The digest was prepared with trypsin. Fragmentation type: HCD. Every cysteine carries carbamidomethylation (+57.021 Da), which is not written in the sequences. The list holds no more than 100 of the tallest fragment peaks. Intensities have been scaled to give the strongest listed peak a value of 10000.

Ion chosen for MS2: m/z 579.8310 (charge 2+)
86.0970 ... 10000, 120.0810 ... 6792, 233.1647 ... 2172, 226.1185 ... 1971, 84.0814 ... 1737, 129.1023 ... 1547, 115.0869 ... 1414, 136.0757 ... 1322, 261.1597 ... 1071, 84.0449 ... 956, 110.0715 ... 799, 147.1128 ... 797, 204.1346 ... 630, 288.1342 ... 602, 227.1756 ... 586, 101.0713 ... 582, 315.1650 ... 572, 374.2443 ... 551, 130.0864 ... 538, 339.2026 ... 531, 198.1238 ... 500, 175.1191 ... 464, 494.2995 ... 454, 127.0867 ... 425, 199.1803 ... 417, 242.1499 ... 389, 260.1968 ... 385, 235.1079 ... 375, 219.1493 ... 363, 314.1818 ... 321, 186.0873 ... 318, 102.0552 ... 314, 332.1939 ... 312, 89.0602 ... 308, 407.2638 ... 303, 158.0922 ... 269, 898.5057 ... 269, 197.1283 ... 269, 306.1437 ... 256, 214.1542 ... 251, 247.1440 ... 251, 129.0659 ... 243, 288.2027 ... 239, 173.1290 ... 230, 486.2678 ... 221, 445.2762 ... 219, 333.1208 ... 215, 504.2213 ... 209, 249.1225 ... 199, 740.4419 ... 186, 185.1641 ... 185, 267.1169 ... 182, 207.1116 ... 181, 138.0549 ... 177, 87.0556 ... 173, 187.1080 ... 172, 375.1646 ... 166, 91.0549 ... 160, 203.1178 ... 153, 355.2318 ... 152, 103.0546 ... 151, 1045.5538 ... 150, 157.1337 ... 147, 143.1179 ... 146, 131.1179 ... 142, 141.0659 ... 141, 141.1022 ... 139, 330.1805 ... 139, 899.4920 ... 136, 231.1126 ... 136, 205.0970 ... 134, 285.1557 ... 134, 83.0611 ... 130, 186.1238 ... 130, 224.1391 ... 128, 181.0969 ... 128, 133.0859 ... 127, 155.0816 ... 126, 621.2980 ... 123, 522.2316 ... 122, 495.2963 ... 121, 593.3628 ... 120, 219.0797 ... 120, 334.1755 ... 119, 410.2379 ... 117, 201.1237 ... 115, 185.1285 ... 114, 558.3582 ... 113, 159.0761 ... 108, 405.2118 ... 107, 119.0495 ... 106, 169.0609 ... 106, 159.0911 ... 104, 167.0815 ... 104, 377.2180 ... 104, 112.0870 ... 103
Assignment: IFGTFVSFLK (confidence 0.99)
Modifications: none
Formula: C59H87N11O13
Precursor mass error: -0.9 ppm
Cleavages seen: 8 of 9
Precursor neutral mass: 1157.647 Da
Residues whose order the peaks leave open: G3-T4
Assigned peaks: 147.11 y1, 260.20 y2, 407.26 y3, 494.30 y4, 593.36 y5, 740.44 y6, 898.51 y8, 1045.55 y9, 261.16 b2, 129.10 y1-H2O, 130.09 y1-NH3, 233.16 a2, 141.07 GT-H2O internal, 159.08 GT internal, 187.11 VS internal, 205.10 FG internal, 207.11 SF-CO internal, 219.15 FV-CO internal, 231.11 TF-H2O internal, 235.11 SF internal, 247.14 FV internal, 249.12 TF internal, 288.13 FGT-H2O internal, 306.14 FGT internal, 334.18 FVS internal, 405.21 GTFV internal, 84.08 Imm-K-NH3, 86.10 Imm-L/I, 120.08 Imm-F